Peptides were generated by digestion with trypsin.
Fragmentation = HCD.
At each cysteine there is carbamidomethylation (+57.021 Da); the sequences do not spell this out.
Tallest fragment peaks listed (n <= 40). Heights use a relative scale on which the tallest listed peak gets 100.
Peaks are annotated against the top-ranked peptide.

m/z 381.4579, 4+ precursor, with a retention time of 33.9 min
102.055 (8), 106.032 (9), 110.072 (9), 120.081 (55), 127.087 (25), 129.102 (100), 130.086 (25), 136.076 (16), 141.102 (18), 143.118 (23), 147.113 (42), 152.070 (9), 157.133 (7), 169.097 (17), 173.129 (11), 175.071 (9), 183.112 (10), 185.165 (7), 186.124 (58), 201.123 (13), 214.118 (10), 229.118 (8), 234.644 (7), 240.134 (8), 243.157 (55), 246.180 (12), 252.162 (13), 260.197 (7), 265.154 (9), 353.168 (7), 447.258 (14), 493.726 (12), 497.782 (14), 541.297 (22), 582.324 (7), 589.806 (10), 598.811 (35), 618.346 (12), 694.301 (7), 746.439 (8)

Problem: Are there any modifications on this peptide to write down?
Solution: No, there is none to report.

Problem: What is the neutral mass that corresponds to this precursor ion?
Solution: Computed: 1521.802 Da. Method: (m/z − 1.00728) × 4.

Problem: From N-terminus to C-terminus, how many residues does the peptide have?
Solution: The peptide has 13 residues.

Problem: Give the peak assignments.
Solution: 147.113 = y1, 246.180 = y2, 252.162 = y4(2+), 618.346 = y5, 746.439 = y6, 447.258 = y7(2+), 497.782 = y8(2+), 541.297 = y9(2+), 598.811 = y10(2+), 214.118 = b2, 129.102 = y1-H2O, 130.086 = y1-NH3, 243.157 = y4-H2O(2+), 589.806 = y10-H2O(2+), 186.124 = a2, 201.123 = int(LD-CO), 229.118 = int(LD), 102.055 = imm. E, 120.081 = imm. F

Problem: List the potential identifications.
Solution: NVLDSTFKDEKVK
P(correct): 99%
Other possibilities: -

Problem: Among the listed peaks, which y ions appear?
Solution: y1, y2, y4, y5, y6, y7, y8, y9 and y10.

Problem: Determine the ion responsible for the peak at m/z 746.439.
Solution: The ion y6 gives the peak at m/z 746.439; it corresponds to the last 6 residues (KDEKVK), charge 1+.

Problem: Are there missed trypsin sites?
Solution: Number missed: 2, directly after K8 and K11.